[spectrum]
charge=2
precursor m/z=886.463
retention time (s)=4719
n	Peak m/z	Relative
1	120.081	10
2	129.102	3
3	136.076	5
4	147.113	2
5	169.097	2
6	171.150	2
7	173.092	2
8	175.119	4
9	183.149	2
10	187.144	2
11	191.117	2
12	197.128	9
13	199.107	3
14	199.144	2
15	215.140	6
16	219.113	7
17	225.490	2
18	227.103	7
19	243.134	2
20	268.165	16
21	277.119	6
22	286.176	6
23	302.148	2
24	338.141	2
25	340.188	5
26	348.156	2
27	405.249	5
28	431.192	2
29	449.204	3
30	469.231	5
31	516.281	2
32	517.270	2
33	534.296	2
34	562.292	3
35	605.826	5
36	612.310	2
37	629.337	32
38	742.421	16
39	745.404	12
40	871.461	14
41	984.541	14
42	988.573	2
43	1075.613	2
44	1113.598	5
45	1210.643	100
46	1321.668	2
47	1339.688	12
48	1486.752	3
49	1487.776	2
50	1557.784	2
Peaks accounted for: 175.119 y1 +R | 629.337 y5 | 742.421 y6 +L | 871.461 y7 +E | 984.541 y8 +L | 1113.598 y9 +E | 1210.643 y10 +P | 605.826 y10++ | 1339.688 y11 +E | 1486.752 y12 +F | 1557.784 y13 +A | 215.140 b2 +LT | 286.176 b3 +A | 562.292 b5 +FE | 612.310 y5-NH3 | 1321.668 y11-H2O | 197.128 b2-H2O | 268.165 b3-H2O | 187.144 a2 | 534.296 a5 | 173.092 internal TA | 191.117 internal AF-CO | 199.107 internal PT | 219.113 internal AF | 227.103 internal EP | 243.134 internal EL | 277.119 internal FE | 340.188 internal PEL | 348.156 internal AFE | 449.204 internal TAFE | 469.231 internal EPEL | 120.081 Imm-F
What it could be:
1. LTAFEPELELPTQQR: 0.99
Formula: C79H126N20O26
Matched intensity: 86%
Bond coverage: 10 of 14
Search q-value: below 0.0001
Source protein: 3-hydroxyisobutyryl-CoA hydrolase (A0A3Q7EK95)
Location: 176-190
Precursor neutral mass: 1770.911 Da

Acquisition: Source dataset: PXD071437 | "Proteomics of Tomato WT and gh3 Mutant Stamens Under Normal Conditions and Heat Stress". The origin of the sample is Solanum lycopersicum. Sample details: strain: Micro-Tom; material: stamens from 10 mm floral buds. The protein sample was treated with trypsin for digestion. Instrument used: Q Exactive.